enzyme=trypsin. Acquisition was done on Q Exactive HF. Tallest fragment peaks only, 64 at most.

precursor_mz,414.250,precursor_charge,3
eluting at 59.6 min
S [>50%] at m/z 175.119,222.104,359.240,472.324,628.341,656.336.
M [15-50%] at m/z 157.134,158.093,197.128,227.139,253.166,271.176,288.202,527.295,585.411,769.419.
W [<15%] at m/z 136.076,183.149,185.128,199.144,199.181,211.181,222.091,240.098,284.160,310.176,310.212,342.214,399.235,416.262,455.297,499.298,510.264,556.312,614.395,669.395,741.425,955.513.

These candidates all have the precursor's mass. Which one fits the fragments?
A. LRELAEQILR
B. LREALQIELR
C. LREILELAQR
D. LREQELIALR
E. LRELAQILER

The answer is D, LREQELIALR. Number of matched b and y ions: 3 for A, 3 for B, 2 for C, 9 for D and 2 for E.

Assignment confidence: 0.99
Fragment annotation:
m/z 157.134: int IA-CO
m/z 158.093: y1-NH3
m/z 175.119: y1
m/z 185.128: int IA
m/z 253.166: b2-NH3
m/z 271.176: y2-NH3
m/z 288.202: y2
m/z 342.214: y3-NH3
m/z 359.240: y3
m/z 399.235: b3
m/z 455.297: y4-NH3
m/z 472.324: y4
m/z 499.298: a4
m/z 510.264: b4-NH3
m/z 527.295: b4
m/z 585.411: y5
m/z 628.341: a5
m/z 656.336: b5
m/z 741.425: a6
m/z 769.419: b6